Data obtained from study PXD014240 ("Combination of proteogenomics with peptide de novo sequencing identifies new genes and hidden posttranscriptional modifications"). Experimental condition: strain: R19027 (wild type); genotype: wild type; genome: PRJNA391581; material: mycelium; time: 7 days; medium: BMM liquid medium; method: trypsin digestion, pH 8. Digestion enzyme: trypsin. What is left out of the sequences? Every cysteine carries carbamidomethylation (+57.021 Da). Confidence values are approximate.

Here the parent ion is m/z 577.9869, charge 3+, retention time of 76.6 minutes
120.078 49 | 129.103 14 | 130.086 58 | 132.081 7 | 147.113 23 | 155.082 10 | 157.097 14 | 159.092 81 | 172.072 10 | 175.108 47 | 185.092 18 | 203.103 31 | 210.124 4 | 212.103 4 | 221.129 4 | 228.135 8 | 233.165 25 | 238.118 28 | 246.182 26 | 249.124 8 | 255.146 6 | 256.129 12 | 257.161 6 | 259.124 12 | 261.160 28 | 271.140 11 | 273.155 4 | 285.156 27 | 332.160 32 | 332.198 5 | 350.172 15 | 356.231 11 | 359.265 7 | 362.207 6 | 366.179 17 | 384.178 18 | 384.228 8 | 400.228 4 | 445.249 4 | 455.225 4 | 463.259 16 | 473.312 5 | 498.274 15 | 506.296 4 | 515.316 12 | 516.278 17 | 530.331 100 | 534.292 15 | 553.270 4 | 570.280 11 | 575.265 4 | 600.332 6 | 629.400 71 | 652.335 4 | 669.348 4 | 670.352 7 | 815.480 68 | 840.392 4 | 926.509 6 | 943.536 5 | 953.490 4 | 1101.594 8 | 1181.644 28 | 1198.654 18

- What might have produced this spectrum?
  TTFLAPGTQWVGNIVK
Probability: 99%
Runners-up: none

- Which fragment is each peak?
  129.103,y1-H2O
130.086,y1-NH3
147.113,y1
155.082,PG internal
157.097,VG internal
159.092,imm(W)
172.072,GN internal
175.108,a2
185.092,b2-H2O
203.103,b2
221.129,TF-CO internal
228.135,NI internal
233.165,FL-CO internal
238.118,PGT-H2O internal
246.182,y2
249.124,TF internal
256.129,PGT internal
261.160,FL internal
271.140,VGN internal
285.156,GNI internal
332.160,b3-H2O
332.198,FLA internal
350.172,b3
359.265,y3
362.207,TFL internal
384.228,VGNI internal
445.249,b4-H2O
463.259,b4
473.312,y4
506.296,a5
516.278,b5-H2O
530.331,y5
534.292,b5
629.400,y6
670.352,b7-H2O
815.480,y7
926.509,y8-NH3
943.536,y8
1181.644,y11-NH3
1198.654,y11

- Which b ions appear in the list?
  b2, b3, b4 and b5.

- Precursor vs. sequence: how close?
  The calculated m/z comes out at 577.9858, for an error of +1.9 ppm.

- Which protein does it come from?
  Glutamate pyruvate transaminase (SMACR_06144, A0A8S8ZJI5), residues 461 to 476.